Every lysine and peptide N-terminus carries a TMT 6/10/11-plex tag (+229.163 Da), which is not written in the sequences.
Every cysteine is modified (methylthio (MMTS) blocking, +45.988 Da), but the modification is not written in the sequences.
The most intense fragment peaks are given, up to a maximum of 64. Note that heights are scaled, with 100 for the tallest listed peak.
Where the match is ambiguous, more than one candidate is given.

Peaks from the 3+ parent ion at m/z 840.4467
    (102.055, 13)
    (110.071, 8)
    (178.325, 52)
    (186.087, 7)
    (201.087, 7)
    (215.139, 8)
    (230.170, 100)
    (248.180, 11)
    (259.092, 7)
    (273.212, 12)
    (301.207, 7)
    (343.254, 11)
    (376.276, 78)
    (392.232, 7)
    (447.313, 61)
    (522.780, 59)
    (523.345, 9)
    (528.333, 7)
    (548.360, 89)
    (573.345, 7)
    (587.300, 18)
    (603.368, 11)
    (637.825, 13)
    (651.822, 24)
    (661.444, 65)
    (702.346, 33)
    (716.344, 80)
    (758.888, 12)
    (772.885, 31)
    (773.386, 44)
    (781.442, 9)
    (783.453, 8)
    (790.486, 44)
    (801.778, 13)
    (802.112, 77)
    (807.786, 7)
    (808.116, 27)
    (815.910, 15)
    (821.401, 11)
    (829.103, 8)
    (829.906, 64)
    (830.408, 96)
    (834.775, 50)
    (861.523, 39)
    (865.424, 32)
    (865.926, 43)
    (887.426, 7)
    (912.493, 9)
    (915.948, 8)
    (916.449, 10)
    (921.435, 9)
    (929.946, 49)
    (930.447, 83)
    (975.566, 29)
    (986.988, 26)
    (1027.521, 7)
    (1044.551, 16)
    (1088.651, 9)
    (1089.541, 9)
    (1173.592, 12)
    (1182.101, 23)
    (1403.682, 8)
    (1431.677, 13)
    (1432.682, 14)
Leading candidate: LTERAEDEEEINAELTAK
How sure: near certain, 99%
Precursor mass error: +0.6 ppm; Share of listed intensity explained: 77%; Bond coverage: 13 of 17; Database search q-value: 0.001; From protein: Myosin-4 (Myh4, Q5SX39); Position in protein: 926-943; Species: Mus musculus; Order not fixed by the main ion series: T2-E3, R4-D7
Explained peaks: 102.06 = imm. E, 186.09 = internal-NA, 201.09 = internal-AE, 215.14 = internal-LT, 230.17 = cleaved tag, 259.09 = internal-EE, 343.25 = b1, 376.28 = y1, 392.23 = b5-NH3^2, 447.31 = y2, 522.78 = b7^2, 548.36 = y3, 573.35 = b3, 587.30 = b8^2, 651.82 = b9^2, 661.44 = y4, 716.34 = b10^2, 772.89 = b11^2, 773.39 = b11^2 iso1, 783.45 = b5-NH3, 790.49 = y5, 821.40 = b12-NH3^2, 829.91 = b12^2, 830.41 = b12^2 iso1, 834.78 = parent-NH3^3, 861.52 = y6, 865.42 = b13^2, 865.93 = b13^2 iso1, 887.43 = y14-NH3^2, 912.49 = b6-NH3, 921.44 = b14-NH3^2, 929.95 = b14^2, 930.45 = b14^2 iso1, 975.57 = y7, 1027.52 = b7-NH3, 1044.55 = b7, 1088.65 = y8, 1173.59 = b8, 1403.68 = a10, 1431.68 = b10, 1432.68 = b10 iso1

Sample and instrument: The sample was obtained from Mus musculus. Sample details: strain: C57BL/6J; material: quadriceps muscle; extract: TiO2 phosphopeptide enrichment (acetyl-lysine flow-through); sex: male; mixed groups: young, aged, aged + Corylin, pooled reference. The proteins were cleaved with trypsin. MS/MS acquired on Orbitrap Fusion Lumos.